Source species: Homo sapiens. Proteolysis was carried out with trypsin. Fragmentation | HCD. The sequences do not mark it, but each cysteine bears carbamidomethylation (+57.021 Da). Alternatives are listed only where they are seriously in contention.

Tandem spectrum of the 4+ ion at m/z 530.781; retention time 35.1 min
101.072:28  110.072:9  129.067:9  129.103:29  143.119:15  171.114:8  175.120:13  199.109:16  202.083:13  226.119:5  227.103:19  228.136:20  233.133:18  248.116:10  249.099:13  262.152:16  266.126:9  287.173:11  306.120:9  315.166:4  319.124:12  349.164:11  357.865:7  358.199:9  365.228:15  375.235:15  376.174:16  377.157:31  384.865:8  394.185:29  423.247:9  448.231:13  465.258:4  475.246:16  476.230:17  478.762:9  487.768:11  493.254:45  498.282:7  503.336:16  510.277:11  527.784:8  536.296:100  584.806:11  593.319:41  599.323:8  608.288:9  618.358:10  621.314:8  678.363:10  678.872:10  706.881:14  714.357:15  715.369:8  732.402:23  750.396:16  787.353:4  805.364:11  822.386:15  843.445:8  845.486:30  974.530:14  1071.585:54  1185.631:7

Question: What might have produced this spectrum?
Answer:
1. QHGAVQSGGLNPELNDKLSR - high, 99%

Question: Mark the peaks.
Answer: a1 = 101.072, H immonium = 110.072, internal GA = 129.067, internal AV-CO = 143.119, internal AV = 171.114, y1 = 175.120, internal PE-CO = 199.109, internal SGG = 202.083, internal PE = 227.103, internal VQ = 228.136, b2-H2O = 248.116, b2-NH3 = 249.099, y2 = 262.152, b2 = 266.126, b3-NH3 = 306.120, internal VQS = 315.166, y9+++ = 357.865, y9+++ M+1 = 358.199, y3 = 375.235, b4-H2O = 376.174, b4-NH3 = 377.157, b4 = 394.185, y7++ = 423.247, a5 = 465.258, b5-H2O = 475.246, b5-NH3 = 476.230, y8-H2O++ = 478.762, y8++ = 487.768, b5 = 493.254, y4 = 503.336, y9-NH3++ = 527.784, y9++ = 536.296, y10-NH3++ = 584.806, y10++ = 593.319, y5 = 618.358, b6 = 621.314, y12++ = 678.363, y13++ = 706.881, y6-NH3 = 715.369, y6 = 732.402, y14++ = 750.396, b9-NH3 = 805.364, b9 = 822.386, y7 = 845.486, y8 = 974.530, y9 = 1071.585, y10 = 1185.631

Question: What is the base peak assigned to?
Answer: Ion: y9++. m/z: 536.296. Corresponds to the last 9 residues (PELNDKLSR), charge 2+.

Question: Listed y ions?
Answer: y1, y2, y3, y4, y5, y6, y7, y8, y9, y10, y12, y13 and y14.

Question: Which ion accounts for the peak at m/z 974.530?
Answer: The ion at m/z 974.530 is y8, corresponding to the last 8 residues (ELNDKLSR), charge 1+.